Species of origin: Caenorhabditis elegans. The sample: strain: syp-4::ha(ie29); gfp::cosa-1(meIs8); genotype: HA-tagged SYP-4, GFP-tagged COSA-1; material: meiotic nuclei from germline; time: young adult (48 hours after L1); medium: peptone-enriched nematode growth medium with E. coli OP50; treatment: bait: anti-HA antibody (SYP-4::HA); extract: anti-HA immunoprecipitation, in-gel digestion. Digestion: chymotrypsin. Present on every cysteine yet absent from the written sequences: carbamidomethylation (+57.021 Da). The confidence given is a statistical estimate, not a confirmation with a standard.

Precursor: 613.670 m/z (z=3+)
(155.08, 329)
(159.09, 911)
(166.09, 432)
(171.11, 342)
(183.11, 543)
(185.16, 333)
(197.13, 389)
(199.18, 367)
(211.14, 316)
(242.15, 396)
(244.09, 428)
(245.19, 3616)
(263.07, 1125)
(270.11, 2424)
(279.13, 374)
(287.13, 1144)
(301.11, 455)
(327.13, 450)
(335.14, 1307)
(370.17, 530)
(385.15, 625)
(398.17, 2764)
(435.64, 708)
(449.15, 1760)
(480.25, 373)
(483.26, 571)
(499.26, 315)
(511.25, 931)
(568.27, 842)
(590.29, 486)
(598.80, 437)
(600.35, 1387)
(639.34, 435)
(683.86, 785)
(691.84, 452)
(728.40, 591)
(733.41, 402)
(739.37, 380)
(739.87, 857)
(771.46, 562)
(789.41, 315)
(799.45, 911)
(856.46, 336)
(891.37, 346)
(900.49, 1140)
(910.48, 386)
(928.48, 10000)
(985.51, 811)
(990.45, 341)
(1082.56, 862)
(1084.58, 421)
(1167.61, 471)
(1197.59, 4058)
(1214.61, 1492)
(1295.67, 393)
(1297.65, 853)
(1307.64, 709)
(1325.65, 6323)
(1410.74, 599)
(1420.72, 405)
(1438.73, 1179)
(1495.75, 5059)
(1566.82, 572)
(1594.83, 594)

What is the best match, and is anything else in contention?
RKTVDQAEPGDQLGVLL (confidence 0.99)

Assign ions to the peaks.
PG internal = 155.08, LG internal = 171.11, QL internal = 242.15, DQ internal = 244.09, y2 = 245.19, PGD internal = 270.11, GDQ internal = 301.11, PGDQ internal = 398.17, PGDQL internal = 511.25, PGDQLG internal = 568.27, b11-H2O++ = 590.29, b5 = 600.35, b6 = 728.40, b14-H2O++ = 739.37, b14-NH3++ = 739.87, b15-NH3++ = 789.41, b7 = 799.45, a8 = 900.49, b8-H2O = 910.48, b8 = 928.48, b10 = 1082.56, b11 = 1197.59, a12 = 1297.65, b12-H2O = 1307.64, b12 = 1325.65, a13 = 1410.74, b13-H2O = 1420.72, b13 = 1438.73, b14 = 1495.75, a15 = 1566.82, b15 = 1594.83

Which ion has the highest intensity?
m/z 928.48, ion b8, the first 8 residues (RKTVDQAE), charge 1+.

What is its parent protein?
Elongation factor Tu, mitochondrial (tufm-1, G5ECM6), residues 308 to 324 (other genes whose proteins hold it: 1).